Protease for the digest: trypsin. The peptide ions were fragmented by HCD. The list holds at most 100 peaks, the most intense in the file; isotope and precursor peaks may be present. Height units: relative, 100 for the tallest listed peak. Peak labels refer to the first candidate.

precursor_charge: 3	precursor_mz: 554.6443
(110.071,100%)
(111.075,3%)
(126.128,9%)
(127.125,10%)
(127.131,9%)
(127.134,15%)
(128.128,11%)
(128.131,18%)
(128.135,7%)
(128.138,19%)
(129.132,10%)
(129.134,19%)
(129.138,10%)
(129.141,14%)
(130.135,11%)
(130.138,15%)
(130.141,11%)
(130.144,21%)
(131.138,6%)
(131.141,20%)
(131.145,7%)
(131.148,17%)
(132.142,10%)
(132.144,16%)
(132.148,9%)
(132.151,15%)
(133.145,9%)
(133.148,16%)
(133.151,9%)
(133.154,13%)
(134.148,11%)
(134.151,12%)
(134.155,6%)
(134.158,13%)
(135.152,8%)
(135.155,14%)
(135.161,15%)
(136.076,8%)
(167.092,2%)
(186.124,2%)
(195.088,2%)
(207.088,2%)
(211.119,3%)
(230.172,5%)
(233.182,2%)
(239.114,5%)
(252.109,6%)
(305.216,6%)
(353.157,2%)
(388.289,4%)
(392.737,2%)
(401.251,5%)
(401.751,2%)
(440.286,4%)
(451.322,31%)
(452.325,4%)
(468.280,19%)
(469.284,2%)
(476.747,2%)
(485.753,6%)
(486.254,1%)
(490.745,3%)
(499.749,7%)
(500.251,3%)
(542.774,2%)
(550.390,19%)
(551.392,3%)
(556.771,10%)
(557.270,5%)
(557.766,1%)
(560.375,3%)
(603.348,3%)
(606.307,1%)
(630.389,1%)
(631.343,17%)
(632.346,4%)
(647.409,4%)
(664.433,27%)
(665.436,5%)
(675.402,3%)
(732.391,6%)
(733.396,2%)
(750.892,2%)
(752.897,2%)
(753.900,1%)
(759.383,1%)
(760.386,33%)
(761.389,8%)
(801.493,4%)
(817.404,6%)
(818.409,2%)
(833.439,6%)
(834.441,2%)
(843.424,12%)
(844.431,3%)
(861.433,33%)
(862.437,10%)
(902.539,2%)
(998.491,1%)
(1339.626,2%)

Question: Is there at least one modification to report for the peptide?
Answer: Yes. On the peptide: a TMTpro tag on the N-terminus and a TMTpro tag on K8.

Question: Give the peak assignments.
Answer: 110.071: immonium H, 760.386: b3, 861.433: b4, 451.322: y1, 664.433: y3, 130.144: tag reporter, 131.141: tag reporter, 129.134: tag reporter, 550.390: y2, 468.280: b1, 128.138: tag reporter, 128.131: tag reporter, 131.148: tag reporter, 631.343: b2, 132.144: tag reporter, 133.148: tag reporter, 130.138: tag reporter, 127.134: tag reporter, 132.151: tag reporter, 135.161: tag reporter, 129.141: tag reporter, 135.155: tag reporter, 134.158: tag reporter, 133.154: tag reporter, 134.151: tag reporter, 843.424: b4-H2O, 130.141: tag reporter, 130.135: tag reporter, 134.148: tag reporter, 128.128: tag reporter, 127.125: tag reporter, 129.132: tag reporter, 556.771: b6 2+, 129.138: tag reporter, 132.142: tag reporter, 862.437: b4 M+1, 127.131: tag reporter, 132.148: tag reporter, 133.145: tag reporter, 133.151: tag reporter, 126.128: tag reporter, 761.389: b3 M+1, 136.076: immonium Y, 135.152: tag reporter, 131.145: tag reporter, 128.135: tag reporter, 499.749: b5 2+, 134.155: tag reporter, 252.109: HN internal, 131.138: tag reporter, 732.391: a3, 833.439: a4, 305.216: tag ion, 665.436: y3 M+1, 239.114: TH internal, 557.270: b6 2+ M+1, 401.251: y4 2+, 801.493: y4, 647.409: y3-NH3, 440.286: a1, 632.346: b2 M+1, 452.325: y1 M+1, 603.348: a2, 111.075: immonium H M+1, 211.119: TH-CO internal, 844.431: b4-H2O M+1, 551.392: y2 M+1, 500.251: b5 2+ M+1, 490.745: b5-H2O 2+, 353.157: THN internal, 469.284: b1 M+1, 834.441: a4 M+1, 902.539: y5, 401.751: y4 2+ M+1, 733.396: a3 M+1, 392.737: y4-NH3 2+, 606.307: b7 2+, 998.491: b5

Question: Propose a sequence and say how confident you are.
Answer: [+304.2071]-YYETHNVK[+304.2071]
Confidence in the match: 0.99